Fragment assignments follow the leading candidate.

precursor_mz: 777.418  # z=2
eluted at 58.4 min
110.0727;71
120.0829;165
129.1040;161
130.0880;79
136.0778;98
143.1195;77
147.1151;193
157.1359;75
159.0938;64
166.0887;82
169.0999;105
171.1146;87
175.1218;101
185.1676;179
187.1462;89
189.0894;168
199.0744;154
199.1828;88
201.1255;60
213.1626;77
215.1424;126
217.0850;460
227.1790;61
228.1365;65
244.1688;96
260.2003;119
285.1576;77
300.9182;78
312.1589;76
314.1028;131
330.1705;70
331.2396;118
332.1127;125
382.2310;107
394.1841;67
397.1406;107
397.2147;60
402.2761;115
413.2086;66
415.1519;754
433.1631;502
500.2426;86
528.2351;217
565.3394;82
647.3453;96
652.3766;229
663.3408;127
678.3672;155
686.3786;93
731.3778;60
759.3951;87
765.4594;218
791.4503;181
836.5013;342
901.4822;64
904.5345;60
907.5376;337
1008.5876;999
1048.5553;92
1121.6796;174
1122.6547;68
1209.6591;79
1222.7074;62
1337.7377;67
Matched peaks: 147.1151 = y1 | 260.2003 = y2 | 331.2396 = y3 | 402.2761 = y4 | 565.3394 = y5 | 652.3766 = y6 | 765.4594 = y7 | 836.5013 = y8 | 907.5376 = y9 | 1008.5876 = y10 | 1121.6796 = y11 | 1222.7074 = y12 | 1337.7377 = y13 | 217.0850 = b2 | 332.1127 = b3 | 433.1631 = b4 | 129.1040 = y1-H2O | 130.0880 = y1-NH3 | 199.0744 = b2-H2O | 314.1028 = b3-H2O | 415.1519 = b4-H2O | 528.2351 = b5-H2O | 189.0894 = a2 | 187.1462 = internal TI-CO | 201.1255 = internal LS | 215.1424 = internal TI | 312.1589 = internal DTI-H2O | 330.1705 = internal DTI | 136.0778 = Imm-Y
Peptide call: DTDTITAALSYAALK, 99%
Molecular formula: C68H112N16O25 | Monoisotopic mass: 1552.7985 Da | Bond coverage: 13 of 14 | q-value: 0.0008 | Precursor neutral mass: 1552.821 Da | Specificity: one end was not made by the enzyme

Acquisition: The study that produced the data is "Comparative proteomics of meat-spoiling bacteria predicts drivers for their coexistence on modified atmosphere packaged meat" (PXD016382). Sample conditions: material: bacterial cells; medium: meat simulation medium; time: exponential growth phase. The protease here was trypsin. Instrument: Q Exactive HF-X, HCD.